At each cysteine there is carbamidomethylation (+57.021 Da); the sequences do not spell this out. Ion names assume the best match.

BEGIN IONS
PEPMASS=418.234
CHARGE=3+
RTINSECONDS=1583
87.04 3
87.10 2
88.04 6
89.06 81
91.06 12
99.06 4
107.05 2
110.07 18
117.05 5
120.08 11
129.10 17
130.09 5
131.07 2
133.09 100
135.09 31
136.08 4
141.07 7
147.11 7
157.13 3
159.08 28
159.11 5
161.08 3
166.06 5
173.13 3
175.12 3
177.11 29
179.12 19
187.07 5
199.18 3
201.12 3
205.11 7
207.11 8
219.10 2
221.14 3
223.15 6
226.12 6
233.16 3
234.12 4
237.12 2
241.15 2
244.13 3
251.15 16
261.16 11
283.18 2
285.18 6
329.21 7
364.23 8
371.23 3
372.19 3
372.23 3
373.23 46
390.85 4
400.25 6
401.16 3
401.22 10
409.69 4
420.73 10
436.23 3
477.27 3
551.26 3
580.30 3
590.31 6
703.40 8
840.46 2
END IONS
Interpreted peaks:
* 88.04 = a1
* 110.07 = imm(H)
* 129.10 = y1-H2O
* 130.09 = y1-NH3
* 147.11 = y1
* 159.08 = a2
* 187.07 = b2
* 244.13 = y2-NH3
* 261.16 = y2
* 372.19 = y3-H2O
* 420.73 = y7²⁺
* 477.27 = y8²⁺
* 590.31 = y5
* 703.40 = y6
* 840.46 = y7
Top candidate: DAILHLSLENK
Reliability: firm, 99%
Modifications: none
Chemical formula: C55H93N15O18
Calculated mass: 1251.6823 Da
Share of listed intensity explained: 21%
Cleavages seen: 7 of 10
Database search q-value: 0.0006
Taxon: Plasmodium falciparum
Neutral mass: 1251.680 Da
Stretches of unproven order: D1-A2, S7-E9

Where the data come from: The analysed material came from Plasmodium falciparum 3D7. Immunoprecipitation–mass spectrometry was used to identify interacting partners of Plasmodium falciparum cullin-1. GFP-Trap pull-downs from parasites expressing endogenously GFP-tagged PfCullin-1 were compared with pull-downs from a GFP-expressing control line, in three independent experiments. Recorded for this sample: material: parasite lysate (asexual erythrocytic stages); genotype: GFP-expressing control; treatment: GFP-Trap immunoprecipitation; time: asynchronous culture; medium: RPMI 1640-albumax with human erythrocytes; extract: GFP-Trap eluate, in-gel tryptic digest. Protease used: trypsin. Measured on Q Exactive HF (HCD).